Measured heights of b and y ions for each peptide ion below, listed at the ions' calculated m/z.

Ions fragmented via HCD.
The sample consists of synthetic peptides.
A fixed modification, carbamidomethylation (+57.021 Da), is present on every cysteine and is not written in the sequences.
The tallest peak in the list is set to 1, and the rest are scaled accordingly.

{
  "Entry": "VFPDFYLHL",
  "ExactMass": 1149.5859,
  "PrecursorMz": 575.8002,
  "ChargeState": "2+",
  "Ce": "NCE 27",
  "mass": [132.102, 247.144, 269.161, 382.245, 452.732, 526.266, 545.308, 692.377, 807.404, 904.456, 1019.499],
  "y": [0.14, 0.21, 0.17, 0.04, 1.00, 0.10, 0.04, 0.13, 0.20, 0.78, 0.13],
  "annotation": ["y1", "b2", "y2", "y3", "y7^2", "y8^2", "y4", "y5", "y6", "y7", "b8"]
}

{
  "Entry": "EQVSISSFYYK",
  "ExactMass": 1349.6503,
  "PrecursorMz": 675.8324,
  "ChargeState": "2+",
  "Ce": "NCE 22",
  "mass": [147.113, 258.108, 310.176, 357.177, 444.209, 454.232, 473.239, 497.748, 547.282, 557.293, 611.311, 620.308, 644.325, 707.340, 731.357, 794.372, 878.425, 907.456, 994.488, 1041.489, 1093.556, 1204.552],
  "y": [0.08, 0.55, 0.13, 0.20, 0.04, 0.01, 0.09, 0.02, 0.11, 0.02, 0.02, 0.07, 0.01, 0.18, 0.01, 1.00, 0.01, 0.26, 0.76, 0.01, 0.38, 0.01],
  "annotation": ["y1", "b2", "y2", "b3", "b4", "y7^2", "y3", "y8^2", "y9^2", "b5", "y10^2", "y4", "b6", "y5", "b7", "y6", "b8", "y7", "y8", "b9", "y9", "b10"]
}

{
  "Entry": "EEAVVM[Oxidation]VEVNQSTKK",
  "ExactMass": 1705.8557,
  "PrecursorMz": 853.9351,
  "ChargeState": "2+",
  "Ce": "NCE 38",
  "mass": [147.113, 259.092, 275.208, 330.130, 429.198, 463.287, 591.346, 705.389, 804.457, 933.500, 1032.568, 1179.604, 1278.672],
  "y": [0.12, 0.67, 0.14, 1.00, 0.29, 0.22, 0.13, 0.29, 0.29, 0.44, 0.46, 0.23, 0.21],
  "annotation": ["y1", "b2", "y2", "b3", "b4", "y4", "y5", "y6", "y7", "y8", "y9", "y10", "y11"]
}